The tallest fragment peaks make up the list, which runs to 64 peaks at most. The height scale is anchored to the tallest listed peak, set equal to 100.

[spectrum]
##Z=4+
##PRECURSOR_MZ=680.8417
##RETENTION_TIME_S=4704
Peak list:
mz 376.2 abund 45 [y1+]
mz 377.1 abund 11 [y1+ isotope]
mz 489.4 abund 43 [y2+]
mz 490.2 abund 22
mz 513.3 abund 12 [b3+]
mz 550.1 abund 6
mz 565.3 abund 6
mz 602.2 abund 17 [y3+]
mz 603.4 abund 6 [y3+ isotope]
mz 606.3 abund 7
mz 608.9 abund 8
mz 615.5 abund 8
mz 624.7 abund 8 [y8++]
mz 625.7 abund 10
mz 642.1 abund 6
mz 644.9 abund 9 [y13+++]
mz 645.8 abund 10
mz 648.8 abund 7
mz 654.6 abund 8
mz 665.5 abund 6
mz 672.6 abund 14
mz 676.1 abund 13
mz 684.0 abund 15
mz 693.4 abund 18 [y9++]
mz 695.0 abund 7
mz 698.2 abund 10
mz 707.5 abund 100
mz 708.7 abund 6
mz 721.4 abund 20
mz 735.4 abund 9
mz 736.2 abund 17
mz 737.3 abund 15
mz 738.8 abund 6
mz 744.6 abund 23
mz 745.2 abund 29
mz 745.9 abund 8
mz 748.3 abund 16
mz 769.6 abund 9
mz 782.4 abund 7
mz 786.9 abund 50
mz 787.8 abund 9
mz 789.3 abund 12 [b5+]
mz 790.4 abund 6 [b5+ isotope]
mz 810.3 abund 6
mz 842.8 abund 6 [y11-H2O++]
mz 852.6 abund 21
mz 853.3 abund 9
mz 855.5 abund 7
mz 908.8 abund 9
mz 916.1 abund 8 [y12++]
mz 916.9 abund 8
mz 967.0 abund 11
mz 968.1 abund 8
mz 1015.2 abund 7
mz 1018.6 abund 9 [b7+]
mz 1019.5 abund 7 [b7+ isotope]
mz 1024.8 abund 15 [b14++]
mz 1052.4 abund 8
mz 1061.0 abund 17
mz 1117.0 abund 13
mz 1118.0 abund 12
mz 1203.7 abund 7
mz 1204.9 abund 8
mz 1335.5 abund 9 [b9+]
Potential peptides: {"[+229.1629]-GPEYLTQMWHFMC[+57.0215]DALIK[+229.1629], carrying a sodium ion in place of a proton (+21.982 Da) at an undetermined site": 0.90}
Protein match: Importin-5 (IPO5, O00410) | Organism: Homo sapiens | Precursor neutral mass: 2719.338 Da

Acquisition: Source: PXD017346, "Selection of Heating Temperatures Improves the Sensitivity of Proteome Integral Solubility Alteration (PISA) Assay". The sample under study is from Homo sapiens. The sample: material: cell line lysate. Protein digestion was performed with trypsin. MS/MS on Orbitrap Fusion, fragmentation by CID. Fragment m/z values are accurate only to about 0.5.